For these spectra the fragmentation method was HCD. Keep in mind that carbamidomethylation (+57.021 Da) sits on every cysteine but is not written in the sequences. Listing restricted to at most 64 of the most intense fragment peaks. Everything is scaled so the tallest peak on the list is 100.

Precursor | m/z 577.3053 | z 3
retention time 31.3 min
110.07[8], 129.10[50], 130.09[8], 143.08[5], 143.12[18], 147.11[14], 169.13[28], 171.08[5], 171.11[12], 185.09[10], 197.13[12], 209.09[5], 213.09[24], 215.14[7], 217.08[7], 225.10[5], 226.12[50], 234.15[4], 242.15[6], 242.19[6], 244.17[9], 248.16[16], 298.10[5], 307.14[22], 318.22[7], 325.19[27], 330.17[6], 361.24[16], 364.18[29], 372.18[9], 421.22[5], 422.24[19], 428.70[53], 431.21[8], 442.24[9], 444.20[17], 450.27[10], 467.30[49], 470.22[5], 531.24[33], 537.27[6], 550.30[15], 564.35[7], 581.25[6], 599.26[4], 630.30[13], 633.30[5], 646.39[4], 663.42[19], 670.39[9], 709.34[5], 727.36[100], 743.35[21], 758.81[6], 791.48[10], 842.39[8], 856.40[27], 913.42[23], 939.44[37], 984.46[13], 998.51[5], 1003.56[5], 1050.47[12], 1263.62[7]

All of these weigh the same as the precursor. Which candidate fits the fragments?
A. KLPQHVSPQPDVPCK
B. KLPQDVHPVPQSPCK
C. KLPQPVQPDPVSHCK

Candidate C: KLPQPVQPDPVSHCK. Matched b and y ions by option: 6 for A, 6 for B and 18 for C.

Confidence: high, 99%
Annotated peaks: 110.07 is immonium H, 129.10 is y1-H2O, 130.09 is y1-NH3, 147.11 is y1, 169.13 is internal-PV-CO, 185.09 is internal-PD-CO, 197.13 is internal-PV, 213.09 is internal-PD, 225.10 is internal-SH, 226.12 is internal-PQ, 234.15 is b4++, 242.19 is b2, 298.10 is internal-HC, 307.14 is y2, 325.19 is internal-QPV, 364.18 is y6++, 421.22 is internal-PVSH, 422.24 is internal-PQPV, 444.20 is y3, 450.27 is b4-NH3, 467.30 is b4, 470.22 is y8++, 531.24 is y4, 537.27 is internal-PVQPD, 550.30 is internal-PQPVQ, 564.35 is b5, 581.25 is internal-PVSHC, 630.30 is y5, 633.30 is internal-PDPVSH, 646.39 is b6-NH3, 663.42 is b6, 709.34 is y6-H2O, 727.36 is y6, 791.48 is b7, 842.39 is y7, 939.44 is y8, 1003.56 is b9, 1050.47 is y9-NH3, 1263.62 is y11